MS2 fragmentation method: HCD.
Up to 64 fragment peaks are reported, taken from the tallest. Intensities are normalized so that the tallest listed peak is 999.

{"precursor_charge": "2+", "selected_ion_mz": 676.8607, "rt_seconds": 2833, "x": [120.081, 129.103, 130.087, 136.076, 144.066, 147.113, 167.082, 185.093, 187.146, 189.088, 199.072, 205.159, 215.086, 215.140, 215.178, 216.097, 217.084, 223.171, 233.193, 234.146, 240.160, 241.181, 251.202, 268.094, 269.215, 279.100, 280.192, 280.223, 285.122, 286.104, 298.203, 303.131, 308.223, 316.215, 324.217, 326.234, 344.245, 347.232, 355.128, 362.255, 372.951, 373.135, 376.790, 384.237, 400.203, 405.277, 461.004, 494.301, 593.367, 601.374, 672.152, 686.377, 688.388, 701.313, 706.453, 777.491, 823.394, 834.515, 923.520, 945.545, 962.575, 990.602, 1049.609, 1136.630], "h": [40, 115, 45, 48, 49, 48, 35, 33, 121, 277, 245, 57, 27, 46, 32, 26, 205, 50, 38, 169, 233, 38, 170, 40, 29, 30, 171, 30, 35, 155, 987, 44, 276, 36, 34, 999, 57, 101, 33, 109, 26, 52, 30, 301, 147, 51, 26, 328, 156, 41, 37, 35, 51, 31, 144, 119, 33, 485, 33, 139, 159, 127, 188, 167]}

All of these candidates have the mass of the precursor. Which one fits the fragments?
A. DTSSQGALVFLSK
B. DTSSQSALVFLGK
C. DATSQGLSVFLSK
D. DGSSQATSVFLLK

A

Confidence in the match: 99%
What each peak is: 120.081 (immonium F) | 129.103 (y1-H2O+) | 130.087 (y1-NH3+) | 147.113 (y1+) | 189.088 (a2+) | 199.072 (b2-H2O+) | 217.084 (b2+) | 234.146 (y2+) | 285.122 (int(SSQ-H2O)) | 286.104 (b3-H2O+) | 303.131 (int(SSQ)) | 347.232 (y3+) | 373.135 (b4-H2O+) | 494.301 (y4+) | 593.367 (y5+) | 706.453 (y6+) | 777.491 (y7+) | 834.515 (y8+) | 945.545 (y9-NH3+) | 962.575 (y9+) | 1049.609 (y10+) | 1136.630 (y11+)